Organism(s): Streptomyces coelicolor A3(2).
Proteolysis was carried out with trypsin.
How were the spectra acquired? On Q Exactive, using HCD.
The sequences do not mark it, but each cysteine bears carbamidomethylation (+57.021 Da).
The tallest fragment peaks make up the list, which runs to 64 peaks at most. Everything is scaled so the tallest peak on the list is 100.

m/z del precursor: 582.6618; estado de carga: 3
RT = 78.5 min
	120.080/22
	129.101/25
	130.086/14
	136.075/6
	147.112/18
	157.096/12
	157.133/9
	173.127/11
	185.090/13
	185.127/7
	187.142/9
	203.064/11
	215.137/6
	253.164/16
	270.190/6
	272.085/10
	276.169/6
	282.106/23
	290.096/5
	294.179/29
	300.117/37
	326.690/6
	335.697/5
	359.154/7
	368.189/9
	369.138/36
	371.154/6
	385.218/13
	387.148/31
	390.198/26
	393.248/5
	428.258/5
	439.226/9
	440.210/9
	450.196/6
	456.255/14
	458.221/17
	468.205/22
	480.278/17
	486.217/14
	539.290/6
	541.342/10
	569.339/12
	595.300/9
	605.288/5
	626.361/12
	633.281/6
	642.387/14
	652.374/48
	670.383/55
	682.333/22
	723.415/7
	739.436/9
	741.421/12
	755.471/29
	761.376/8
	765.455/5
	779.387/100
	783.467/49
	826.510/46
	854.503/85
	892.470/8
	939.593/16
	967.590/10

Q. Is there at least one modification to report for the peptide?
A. Nope.

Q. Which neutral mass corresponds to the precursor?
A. The value is 1744.964 Da, the product of (m/z − 1.00728) and 3.

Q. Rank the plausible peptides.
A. LRDAITLALPSDSVFK - confident

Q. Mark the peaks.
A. y1 = 147.112, y2 = 294.179, y3 = 393.248, y4 = 480.278, y5 = 595.300, y6 = 682.333, y7 = 779.387, y7++ = 390.198, y8 = 892.470, b2 = 270.190, b3 = 385.218, b4 = 456.255, b5 = 569.339, b6 = 670.383, b6++ = 335.697, b7 = 783.467, b8 = 854.503, b9 = 967.590, y1-H2O = 129.101, y1-NH3 = 130.086, y7-H2O = 761.376, b2-NH3 = 253.164, b3-NH3 = 368.189, b4-NH3 = 439.226, b5-H2O++ = 276.169, b6-H2O = 652.374, b6-H2O++ = 326.690, b7-H2O = 765.455, a4 = 428.258, a5 = 541.342, a6 = 642.387, a7 = 755.471, a8 = 826.510, a9 = 939.593, int. PS-CO = 157.096, int. AI-CO = 157.133, int. PS = 185.090, int. AI = 185.127, int. IT-CO = 187.142, int. SD = 203.064, int. IT = 215.137, int. SDS-H2O = 272.085, int. PSD-H2O = 282.106, int. SDS = 290.096, int. PSD = 300.117, int. PSDS = 387.148, int. PSDSV = 486.217, int. PSDSVF = 633.281, imm F = 120.080